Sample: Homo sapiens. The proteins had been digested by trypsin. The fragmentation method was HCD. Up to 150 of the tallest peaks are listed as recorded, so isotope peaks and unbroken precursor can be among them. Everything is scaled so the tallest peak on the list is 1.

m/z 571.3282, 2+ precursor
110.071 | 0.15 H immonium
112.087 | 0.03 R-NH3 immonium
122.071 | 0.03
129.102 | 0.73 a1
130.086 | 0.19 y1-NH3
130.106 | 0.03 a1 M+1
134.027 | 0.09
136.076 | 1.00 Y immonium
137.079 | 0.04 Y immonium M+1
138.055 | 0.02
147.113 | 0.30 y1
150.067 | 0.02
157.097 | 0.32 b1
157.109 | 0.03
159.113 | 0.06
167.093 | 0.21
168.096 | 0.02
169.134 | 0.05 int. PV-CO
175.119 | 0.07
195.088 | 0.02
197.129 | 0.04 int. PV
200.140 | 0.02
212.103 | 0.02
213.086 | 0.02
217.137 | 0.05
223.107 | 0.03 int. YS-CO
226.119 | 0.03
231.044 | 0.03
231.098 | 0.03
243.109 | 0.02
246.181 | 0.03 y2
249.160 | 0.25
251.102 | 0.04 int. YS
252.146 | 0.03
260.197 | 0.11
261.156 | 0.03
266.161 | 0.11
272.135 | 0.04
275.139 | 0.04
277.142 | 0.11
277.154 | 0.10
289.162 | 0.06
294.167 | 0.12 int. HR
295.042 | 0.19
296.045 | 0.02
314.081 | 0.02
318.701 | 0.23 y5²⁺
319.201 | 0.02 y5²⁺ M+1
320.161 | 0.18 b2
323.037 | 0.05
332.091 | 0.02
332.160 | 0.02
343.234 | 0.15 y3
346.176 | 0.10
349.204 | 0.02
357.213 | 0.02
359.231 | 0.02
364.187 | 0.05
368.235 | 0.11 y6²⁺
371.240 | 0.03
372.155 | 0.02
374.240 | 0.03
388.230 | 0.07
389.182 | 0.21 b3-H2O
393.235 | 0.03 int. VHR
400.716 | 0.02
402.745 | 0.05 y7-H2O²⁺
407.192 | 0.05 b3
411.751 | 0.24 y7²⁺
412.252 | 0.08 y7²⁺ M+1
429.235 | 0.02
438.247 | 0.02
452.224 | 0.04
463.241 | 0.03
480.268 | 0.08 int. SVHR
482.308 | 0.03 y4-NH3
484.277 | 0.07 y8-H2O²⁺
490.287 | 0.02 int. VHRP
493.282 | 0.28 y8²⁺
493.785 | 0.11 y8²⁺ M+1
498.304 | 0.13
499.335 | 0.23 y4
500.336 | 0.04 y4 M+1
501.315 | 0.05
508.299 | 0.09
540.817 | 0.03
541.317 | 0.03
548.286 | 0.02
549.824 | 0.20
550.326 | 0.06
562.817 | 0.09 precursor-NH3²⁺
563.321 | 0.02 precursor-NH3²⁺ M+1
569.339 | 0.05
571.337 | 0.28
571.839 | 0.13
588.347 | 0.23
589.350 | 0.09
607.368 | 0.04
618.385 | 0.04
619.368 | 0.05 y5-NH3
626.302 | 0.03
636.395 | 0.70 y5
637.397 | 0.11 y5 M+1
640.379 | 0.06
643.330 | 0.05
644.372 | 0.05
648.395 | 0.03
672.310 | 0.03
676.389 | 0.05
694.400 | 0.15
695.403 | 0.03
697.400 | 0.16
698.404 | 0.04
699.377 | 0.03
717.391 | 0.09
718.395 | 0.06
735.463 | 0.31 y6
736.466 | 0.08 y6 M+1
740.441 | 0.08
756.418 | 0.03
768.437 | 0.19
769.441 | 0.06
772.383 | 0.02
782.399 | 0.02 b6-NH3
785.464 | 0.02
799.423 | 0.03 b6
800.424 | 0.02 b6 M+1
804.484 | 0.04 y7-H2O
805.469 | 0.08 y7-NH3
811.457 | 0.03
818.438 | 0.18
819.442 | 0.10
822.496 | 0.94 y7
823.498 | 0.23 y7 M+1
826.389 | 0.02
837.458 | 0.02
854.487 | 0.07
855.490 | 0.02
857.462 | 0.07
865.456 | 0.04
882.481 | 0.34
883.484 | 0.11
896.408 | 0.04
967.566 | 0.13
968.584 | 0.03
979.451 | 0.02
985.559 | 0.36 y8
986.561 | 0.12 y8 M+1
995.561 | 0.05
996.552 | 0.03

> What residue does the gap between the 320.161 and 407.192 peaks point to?
A difference of 87.031 is observed; it matches serine (S), residue mass 87.032.

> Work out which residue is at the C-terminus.
The residue is lysine (K).

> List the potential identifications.
[Carbamyl]-LYSVHRPVK
Probability correct: 99%